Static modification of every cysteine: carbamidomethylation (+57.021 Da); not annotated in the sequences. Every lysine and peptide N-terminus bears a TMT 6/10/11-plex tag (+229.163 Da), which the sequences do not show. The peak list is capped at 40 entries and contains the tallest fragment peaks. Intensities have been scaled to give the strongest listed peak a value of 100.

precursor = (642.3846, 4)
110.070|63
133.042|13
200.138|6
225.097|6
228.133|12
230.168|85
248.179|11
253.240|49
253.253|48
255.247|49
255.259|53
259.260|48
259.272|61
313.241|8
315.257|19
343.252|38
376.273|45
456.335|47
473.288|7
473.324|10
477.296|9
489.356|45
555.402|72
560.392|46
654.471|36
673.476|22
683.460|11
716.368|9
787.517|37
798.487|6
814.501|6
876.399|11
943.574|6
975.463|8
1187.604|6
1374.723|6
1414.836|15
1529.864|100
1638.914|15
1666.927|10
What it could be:
1) IIVVCNEKDHINLALK (prob. 99%)
Modifications: only the fixed ones; Calculated monoisotopic mass: 2565.5285 Da; Error: -7.5 ppm; Cleavages seen: 13 of 15; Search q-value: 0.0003; Protein match: Large subunit ribosomal protein L1 (MGAL_10B008588, A0A8B6DPS0); Measured neutral mass: 2565.509 Da; Stretches of unproven order: N6-K8
Explained peaks: {"110.070": "imm H", "133.042": "imm C(cam)", "200.138": "internal IN-CO", "228.133": "internal IN", "230.168": "intact tag", "315.257": "a1", "343.252": "b1", "376.273": "y1", "456.335": "b2", "473.288": "internal KD", "489.356": "y2", "555.402": "b3", "560.392": "y3", "654.471": "b4", "673.476": "y4", "716.368": "internal NEKD", "787.517": "y5", "814.501": "b5", "1414.836": "b8", "1529.864": "b9", "1666.927": "b10"}

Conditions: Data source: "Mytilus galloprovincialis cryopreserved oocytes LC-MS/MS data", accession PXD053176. Taxon: Mytilus galloprovincialis. Conditions of this sample: material: oocytes; multiplexed conditions: seawater control, DMSO 1.5 M, ethylene glycol 1.5 M, each cryoprotectant with flash freezing or monitored slow freezing; fraction: 7. Digest: trypsin. The spectra were recorded on LTQ Orbitrap Elite.